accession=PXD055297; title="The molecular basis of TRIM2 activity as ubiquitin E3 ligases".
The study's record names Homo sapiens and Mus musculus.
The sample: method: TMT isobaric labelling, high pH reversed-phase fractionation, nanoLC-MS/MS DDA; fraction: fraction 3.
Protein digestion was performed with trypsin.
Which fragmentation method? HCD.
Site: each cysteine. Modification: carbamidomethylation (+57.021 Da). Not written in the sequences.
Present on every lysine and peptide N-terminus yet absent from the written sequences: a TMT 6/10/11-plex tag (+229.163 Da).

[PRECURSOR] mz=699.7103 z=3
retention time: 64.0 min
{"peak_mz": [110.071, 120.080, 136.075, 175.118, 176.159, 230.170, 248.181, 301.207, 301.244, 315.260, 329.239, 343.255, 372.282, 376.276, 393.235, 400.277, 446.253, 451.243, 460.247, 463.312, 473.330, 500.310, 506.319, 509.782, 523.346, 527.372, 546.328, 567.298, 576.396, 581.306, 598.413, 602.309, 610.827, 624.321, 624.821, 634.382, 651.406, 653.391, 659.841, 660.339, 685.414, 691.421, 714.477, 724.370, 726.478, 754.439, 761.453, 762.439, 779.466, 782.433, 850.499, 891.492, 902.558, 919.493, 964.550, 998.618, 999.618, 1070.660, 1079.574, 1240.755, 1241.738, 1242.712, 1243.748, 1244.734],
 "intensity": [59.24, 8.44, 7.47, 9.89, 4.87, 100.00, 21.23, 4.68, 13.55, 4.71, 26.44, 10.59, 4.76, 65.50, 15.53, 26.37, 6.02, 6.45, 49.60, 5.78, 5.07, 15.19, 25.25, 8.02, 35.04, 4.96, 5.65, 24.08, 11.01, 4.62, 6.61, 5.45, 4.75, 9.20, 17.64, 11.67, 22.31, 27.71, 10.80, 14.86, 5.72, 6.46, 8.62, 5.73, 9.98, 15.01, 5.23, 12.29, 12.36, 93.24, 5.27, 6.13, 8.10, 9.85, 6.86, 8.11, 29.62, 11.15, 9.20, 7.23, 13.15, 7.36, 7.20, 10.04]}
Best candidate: YLFEHVDNAQQFK, probability 99%
Mods: only the fixed ones; Elemental formula: C92[13C]8H147N21[15N]2O26; Error: -0.3 ppm; Protein's organism: Mus musculus; Residues the ladder does not order: none
Peak identities:
m/z 376.276: y1
m/z 523.346: y2
m/z 651.406: y3
m/z 779.466: y4
m/z 850.499: y5
m/z 964.550: y6
m/z 1079.574: y7
m/z 393.235: b1
m/z 506.319: b2
m/z 653.391: b3
m/z 782.433: b4
m/z 919.493: b5
m/z 460.247: b5++
m/z 509.782: b6++
m/z 567.298: b7++
m/z 624.321: b8++
m/z 659.841: b9++
m/z 634.382: y3-NH3
m/z 761.453: y4-H2O
m/z 762.439: y4-NH3
m/z 581.306: y8-NH3++
m/z 451.243: b5-H2O++
m/z 754.439: a4
m/z 891.492: a5
m/z 110.071: Imm-H
m/z 120.080: Imm-F
m/z 136.075: Imm-Y
m/z 230.170: whole tag
m/z 660.339: b9++ iso1